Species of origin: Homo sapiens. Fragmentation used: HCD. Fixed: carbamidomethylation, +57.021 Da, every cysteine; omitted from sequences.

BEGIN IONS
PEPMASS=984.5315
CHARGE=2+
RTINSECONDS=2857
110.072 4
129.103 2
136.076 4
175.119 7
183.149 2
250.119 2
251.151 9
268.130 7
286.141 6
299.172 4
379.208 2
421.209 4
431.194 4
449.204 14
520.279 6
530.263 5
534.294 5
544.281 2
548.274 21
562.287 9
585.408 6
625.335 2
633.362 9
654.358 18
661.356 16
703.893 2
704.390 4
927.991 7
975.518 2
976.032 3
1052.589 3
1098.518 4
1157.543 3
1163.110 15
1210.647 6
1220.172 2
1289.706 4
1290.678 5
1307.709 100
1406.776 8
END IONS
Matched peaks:
ion	m/z
imm(H)	110.072
imm(Y)	136.076
y1	175.119
a2	183.149
int. PST-H2O	268.130
int. PST	286.141
int. PSTY	449.204
a5	534.294
b5-H2O	544.281
int. PSTYV	548.274
b5	562.287
y5	585.408
a6	633.362
y12++	654.358
b6	661.356
y13++	703.893
y17++	927.991
precursor-H2O++	975.518
y9	1052.589
y11	1210.647
y12-H2O	1289.706
y12-NH3	1290.678
y12	1307.709
y13	1406.776
Putative peptide: IPSTYVPGTTNHDIALLR
Conf.: fairly high, 90%
Calculated monoisotopic mass: 1967.0476 Da | Bonds covered: 7 of 17 | Taxon: Homo sapiens | Stretches of unproven order: P2-Y5, G8-T9, T10-D13, I14-L17